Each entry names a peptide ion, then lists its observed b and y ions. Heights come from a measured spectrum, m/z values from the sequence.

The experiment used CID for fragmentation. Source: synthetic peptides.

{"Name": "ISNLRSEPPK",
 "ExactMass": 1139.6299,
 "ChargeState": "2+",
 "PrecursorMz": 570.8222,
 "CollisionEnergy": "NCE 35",
 "masses": [201.123, 244.166, 279.150, 315.166, 336.195, 341.218, 357.201, 400.717, 413.743, 428.250, 449.243, 470.764, 497.769, 514.280, 557.293, 584.352, 671.383, 713.394, 800.426, 826.478, 897.479, 940.521, 994.532, 1027.553],
 "heights": [1, 13, 1, 1, 1, 61, 1, 1, 1, 1, 7, 4, 6, 11, 2, 3, 3, 2, 100, 1, 10, 3, 1, 2],
 "label": ["b(2)", "y(2)", "y(5)++", "b(3)", "b(6)++", "y(3)", "y(6)++", "b(7)++", "y(7)++", "b(4)", "b(8)++", "y(8)++", "b(9)++", "y(9)++", "y(5)", "b(5)", "b(6)", "y(6)", "b(7)", "y(7)", "b(8)", "y(8)", "b(9)", "y(9)"]}

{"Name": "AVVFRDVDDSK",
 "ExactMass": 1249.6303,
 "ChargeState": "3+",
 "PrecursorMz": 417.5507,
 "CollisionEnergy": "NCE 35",
 "masses": [147.113, 171.113, 175.090, 234.145, 270.181, 282.137, 287.179, 339.651, 349.172, 394.227, 417.250, 451.740, 464.199, 491.235, 509.254, 540.770, 552.770, 563.267, 573.351, 590.304, 678.294, 688.378, 787.446, 981.464],
 "heights": [1, 9, 1, 3, 2, 1, 1, 1, 1, 2, 1, 1, 1, 11, 2, 100, 1, 1, 1, 1, 1, 1, 1, 1],
 "label": ["y(1)", "b(2)", "y(3)++", "y(2)", "b(3)", "y(5)++", "b(5)++", "y(6)++", "y(3)", "b(7)++", "b(4)", "b(8)++", "y(4)", "y(8)++", "b(9)++", "y(9)++", "b(10)++", "y(5)", "b(5)", "y(10)++", "y(6)", "b(6)", "b(7)", "y(8)"]}

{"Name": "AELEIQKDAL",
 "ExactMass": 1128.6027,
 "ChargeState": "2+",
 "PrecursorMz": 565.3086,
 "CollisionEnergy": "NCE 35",
 "masses": [201.087, 203.139, 314.171, 318.166, 344.205, 443.214, 446.261, 464.243, 465.269, 499.761, 529.790, 556.298, 574.320, 684.356, 687.404, 812.451, 816.446, 927.478, 929.530, 998.515],
 "heights": [13, 5, 8, 3, 1, 22, 20, 30, 29, 100, 2, 71, 17, 17, 24, 7, 18, 22, 22, 51],
 "label": ["b(2)", "y(2)", "b(3)", "y(3)", "y(6)++", "b(4)", "y(4)", "b(8)++", "y(8)++", "b(9)++", "y(9)++", "b(5)", "y(5)", "b(6)", "y(6)", "b(7)", "y(7)", "b(8)", "y(8)", "b(9)"]}

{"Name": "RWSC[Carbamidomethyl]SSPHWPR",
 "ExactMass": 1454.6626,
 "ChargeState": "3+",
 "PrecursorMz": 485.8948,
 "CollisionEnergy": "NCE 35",
 "masses": [172.097, 175.119, 229.629, 272.172, 295.629, 298.159, 339.145, 343.188, 346.685, 382.661, 390.201, 430.220, 431.187, 433.717, 458.251, 499.717, 513.732, 557.248, 590.250, 592.756, 595.310, 641.283, 650.288, 677.282, 692.363, 764.314, 779.395, 861.367, 866.427, 998.426, 1026.457, 1113.489],
 "heights": [1, 14, 2, 27, 4, 24, 3, 7, 50, 4, 5, 12, 11, 7, 100, 27, 7, 6, 17, 9, 35, 23, 10, 17, 47, 50, 6, 3, 1, 3, 1, 1],
 "label": ["b(2)++", "y(1)", "y(3)++", "y(2)", "b(4)++", "y(4)++", "b(5)++", "b(2)", "y(5)++", "b(6)++", "y(6)++", "b(3)", "b(7)++", "y(7)++", "y(3)", "b(8)++", "y(8)++", "y(9)++", "b(4)", "b(9)++", "y(4)", "b(10)++", "y(10)++", "b(5)", "y(5)", "b(6)", "y(6)", "b(7)", "y(7)", "b(8)", "y(8)", "y(9)"]}

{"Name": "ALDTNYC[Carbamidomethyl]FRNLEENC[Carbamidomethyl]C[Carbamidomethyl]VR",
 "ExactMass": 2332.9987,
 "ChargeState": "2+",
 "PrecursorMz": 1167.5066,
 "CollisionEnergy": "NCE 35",
 "masses": [401.203, 434.218, 515.246, 571.258, 594.249, 628.280, 675.306, 678.309, 708.292, 748.840, 749.343, 828.856, 837.334, 838.340, 910.387, 950.901, 966.377, 967.409, 985.408, 1017.933, 1079.461, 1080.451, 1141.510, 1193.504, 1255.552, 1349.605, 1368.636, 1497.679, 1626.722, 1656.704, 1740.765, 1819.767, 1900.795],
 "heights": [1, 1, 1, 1, 1, 1, 1, 1, 13, 1, 1, 1, 16, 4, 3, 1, 5, 6, 1, 100, 5, 3, 6, 6, 3, 1, 2, 12, 11, 1, 2, 1, 2],
 "label": ["b(4)", "y(3)", "b(5)", "b(9)++", "y(4)", "b(10)++", "y(10)++", "b(6)", "y(5)", "y(11)++", "b(12)++", "y(12)++", "y(6)", "b(7)", "y(13)++", "b(15)++", "y(7)", "y(14)++", "b(8)", "y(15)++", "y(8)", "b(17)++", "b(9)", "y(9)", "b(10)", "y(10)", "b(11)", "b(12)", "b(13)", "y(12)", "b(14)", "y(13)", "b(15)"]}

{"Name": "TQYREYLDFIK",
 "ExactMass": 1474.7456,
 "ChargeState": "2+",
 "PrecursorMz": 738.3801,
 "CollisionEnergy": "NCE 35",
 "masses": [230.114, 260.197, 318.192, 393.177, 407.265, 421.196, 464.245, 522.292, 535.251, 542.295, 549.278, 608.785, 635.376, 665.327, 678.321, 687.856, 798.440, 841.384, 927.482, 954.468, 1069.495, 1083.583, 1216.563, 1246.647, 1329.647, 1374.705],
 "heights": [2, 8, 1, 2, 43, 1, 2, 10, 16, 2, 5, 19, 7, 4, 8, 4, 4, 8, 4, 14, 100, 2, 49, 3, 48, 1],
 "label": ["b(2)", "y(2)", "y(5)++", "b(3)", "y(3)", "b(6)++", "y(7)++", "y(4)", "b(8)++", "y(8)++", "b(4)", "b(9)++", "y(5)", "b(10)++", "b(5)", "y(10)++", "y(6)", "b(6)", "y(7)", "b(7)", "b(8)", "y(8)", "b(9)", "y(9)", "b(10)", "y(10)"]}

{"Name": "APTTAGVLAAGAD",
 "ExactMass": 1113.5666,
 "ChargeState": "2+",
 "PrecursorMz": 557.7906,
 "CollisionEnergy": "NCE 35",
 "masses": [169.097, 205.082, 262.103, 270.145, 333.140, 371.193, 404.178, 442.230, 499.251, 517.262, 598.320, 616.330, 673.352, 711.404, 744.389, 782.441, 845.436, 853.478, 910.499, 946.484, 981.536],
 "heights": [1, 4, 10, 1, 14, 2, 15, 10, 9, 100, 98, 2, 8, 23, 5, 30, 3, 29, 19, 1, 10],
 "label": ["b(2)", "y(2)", "y(3)", "b(3)", "y(4)", "b(4)", "y(5)", "b(5)", "b(6)", "y(6)", "b(7)", "y(7)", "y(8)", "b(8)", "y(9)", "b(9)", "y(10)", "b(10)", "b(11)", "y(11)", "b(12)"]}

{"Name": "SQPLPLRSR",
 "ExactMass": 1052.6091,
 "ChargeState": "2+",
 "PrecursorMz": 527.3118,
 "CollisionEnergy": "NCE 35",
 "masses": [175.119, 216.098, 262.151, 266.172, 313.151, 314.698, 371.240, 396.740, 418.252, 419.767, 426.235, 531.336, 628.389, 636.372, 741.473, 792.473, 838.526, 879.505],
 "heights": [4, 15, 3, 1, 5, 13, 1, 1, 3, 100, 2, 1, 25, 1, 2, 15, 32, 5],
 "label": ["y(1)", "b(2)", "y(2)", "y(4)++", "b(3)", "y(5)++", "y(6)++", "b(7)++", "y(3)", "y(7)++", "b(4)", "y(4)", "y(5)", "b(6)", "y(6)", "b(7)", "y(7)", "b(8)"]}

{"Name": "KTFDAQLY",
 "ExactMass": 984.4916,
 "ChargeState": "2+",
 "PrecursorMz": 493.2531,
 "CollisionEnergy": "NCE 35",
 "masses": [182.081, 230.150, 282.145, 295.165, 346.174, 377.218, 402.716, 423.224, 563.282, 609.288, 691.341, 756.356, 804.425, 857.404],
 "heights": [38, 1, 1, 25, 3, 3, 16, 6, 9, 2, 46, 2, 100, 1],
 "label": ["y(1)", "b(2)", "b(5)++", "y(2)", "b(6)++", "b(3)", "b(7)++", "y(3)", "b(5)", "y(5)", "b(6)", "y(6)", "b(7)", "y(7)"]}

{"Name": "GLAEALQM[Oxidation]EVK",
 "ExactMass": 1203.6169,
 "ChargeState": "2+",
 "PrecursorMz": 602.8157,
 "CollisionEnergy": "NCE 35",
 "masses": [171.113, 242.150, 246.181, 371.193, 375.224, 417.723, 442.230, 482.244, 517.763, 522.259, 555.314, 574.305, 650.318, 683.372, 763.402, 830.408, 834.439, 959.450, 963.482, 1034.519, 1058.519],
 "heights": [1, 13, 6, 11, 8, 1, 23, 7, 59, 36, 50, 2, 60, 21, 55, 14, 45, 18, 20, 12, 100],
 "label": ["b(2)", "b(3)", "y(2)", "b(4)", "y(3)", "y(7)++", "b(5)", "y(8)++", "y(9)++", "y(4)", "b(6)", "y(10)++", "y(5)", "b(7)", "y(6)", "b(8)", "y(7)", "b(9)", "y(8)", "y(9)", "b(10)"]}

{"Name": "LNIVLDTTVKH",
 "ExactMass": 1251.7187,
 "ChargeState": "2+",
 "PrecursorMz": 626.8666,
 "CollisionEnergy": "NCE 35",
 "masses": [228.134, 284.172, 293.171, 341.218, 383.240, 407.227, 440.287, 456.761, 484.288, 513.303, 549.332, 553.371, 570.325, 585.336, 668.398, 700.362, 769.445, 813.446, 870.493, 912.515, 969.562, 1025.599, 1097.656, 1139.642],
 "heights": [47, 7, 1, 41, 3, 3, 22, 5, 6, 51, 2, 10, 25, 35, 12, 50, 4, 100, 5, 80, 11, 22, 4, 2],
 "label": ["b(2)", "y(2)", "y(5)++", "b(3)", "y(3)", "y(7)++", "b(4)", "y(8)++", "y(4)", "y(9)++", "b(10)++", "b(5)", "y(10)++", "y(5)", "b(6)", "y(6)", "b(7)", "y(7)", "b(8)", "y(8)", "b(9)", "y(9)", "b(10)", "y(10)"]}

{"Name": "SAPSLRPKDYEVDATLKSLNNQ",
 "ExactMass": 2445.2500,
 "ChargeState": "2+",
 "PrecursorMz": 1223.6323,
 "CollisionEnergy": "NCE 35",
 "masses": [343.161, 375.162, 456.245, 488.246, 575.278, 612.346, 666.344, 672.351, 703.373, 709.399, 729.865, 765.383, 805.389, 815.907, 816.457, 837.494, 869.436, 872.449, 917.505, 936.497, 952.521, 988.542, 996.013, 1052.555, 1093.576, 1096.071, 1103.569, 1115.584, 1180.116, 1202.638, 1244.627, 1331.680, 1343.695, 1458.722, 1494.743, 1529.759, 1609.770, 1630.807, 1737.865, 1743.891, 1834.918, 1871.986, 1959.018, 1991.019],
 "heights": [1, 1, 1, 1, 6, 22, 1, 2, 20, 2, 4, 3, 1, 1, 15, 19, 1, 13, 10, 19, 100, 58, 1, 3, 7, 4, 19, 9, 3, 13, 15, 3, 13, 77, 33, 8, 5, 7, 1, 13, 3, 12, 1, 1],
 "label": ["b(4)", "y(3)", "b(5)", "y(4)", "y(5)", "b(6)", "y(12)++", "b(12)++", "y(6)", "b(7)", "b(13)++", "b(14)++", "y(14)++", "b(15)++", "y(7)", "b(8)", "y(15)++", "b(16)++", "y(8)", "b(17)++", "b(9)", "y(9)", "y(17)++", "y(18)++", "b(20)++", "y(19)++", "y(10)", "b(10)", "y(21)++", "y(11)", "b(11)", "y(12)", "b(12)", "b(13)", "y(13)", "b(14)", "y(14)", "b(15)", "y(15)", "b(16)", "y(16)", "b(17)", "b(18)", "y(17)"]}